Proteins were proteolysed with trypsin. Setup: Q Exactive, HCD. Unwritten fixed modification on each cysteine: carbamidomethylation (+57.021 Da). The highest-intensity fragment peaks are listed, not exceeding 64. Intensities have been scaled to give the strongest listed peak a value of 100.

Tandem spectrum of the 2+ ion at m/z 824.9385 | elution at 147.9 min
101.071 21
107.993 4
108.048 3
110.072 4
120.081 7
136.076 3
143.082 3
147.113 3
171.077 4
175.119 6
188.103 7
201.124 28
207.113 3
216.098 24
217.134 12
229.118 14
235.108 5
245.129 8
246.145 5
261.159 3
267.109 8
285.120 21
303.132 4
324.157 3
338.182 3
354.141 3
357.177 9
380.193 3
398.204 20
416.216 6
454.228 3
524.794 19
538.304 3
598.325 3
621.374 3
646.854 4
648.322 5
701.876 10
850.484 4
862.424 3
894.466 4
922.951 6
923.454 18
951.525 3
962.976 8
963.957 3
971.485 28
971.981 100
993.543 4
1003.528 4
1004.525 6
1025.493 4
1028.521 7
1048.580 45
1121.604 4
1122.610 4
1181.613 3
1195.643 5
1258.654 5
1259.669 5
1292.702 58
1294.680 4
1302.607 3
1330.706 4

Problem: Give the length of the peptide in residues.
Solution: Peptide length = 14 residues.

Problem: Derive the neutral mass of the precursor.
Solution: 1647.862 Da, the result of (m/z minus 1.00728) times 2.

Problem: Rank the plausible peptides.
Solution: DLQPFPTTQALVYR, confident, 99%

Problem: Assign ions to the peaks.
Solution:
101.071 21 immonium Q
107.993 4 ?
108.048 3 ?
110.072 4 ?
120.081 7 immonium F
136.076 3 immonium Y
143.082 3 ?
147.113 3 ?
171.077 4 ?
175.119 6 y1
188.103 7 ?
201.124 28 a2
207.113 3 ?
216.098 24 ?
217.134 12 ?
229.118 14 b2
235.108 5 ?
245.129 8 ?
246.145 5 ?
261.159 3 ?
267.109 8 ?
285.120 21 ?
303.132 4 ?
324.157 3 ?
338.182 3 y2
354.141 3 ?
357.177 9 b3
380.193 3 ?
398.204 20 ?
416.216 6 ?
454.228 3 b4
524.794 19 y9(2+)
538.304 3 ?
598.325 3 y10(2+)
621.374 3 y5
646.854 4 y11(2+)
648.322 5 ?
701.876 10 y12-H2O(2+)
850.484 4 y7
862.424 3 ?
894.466 4 ?
922.951 6 ?
923.454 18 ?
951.525 3 y8
962.976 8 ?
963.957 3 ?
971.485 28 ?
971.981 100 ?
993.543 4 ?
1003.528 4 ?
1004.525 6 ?
1025.493 4 ?
1028.521 7 ?
1048.580 45 y9
1121.604 4 ?
1122.610 4 ?
1181.613 3 ?
1195.643 5 y10
1258.654 5 ?
1259.669 5 ?
1292.702 58 y11
1294.680 4 b12-NH3
1302.607 3 ?
1330.706 4 ?
Probably mixed in: NTSIIPPETGMAHQVNLEYLSR (3+), giving 216.098 b2, 303.132 b3, 416.216 b4, 894.466 y7, 993.543 y8, 1121.604 y9, 1258.654 y10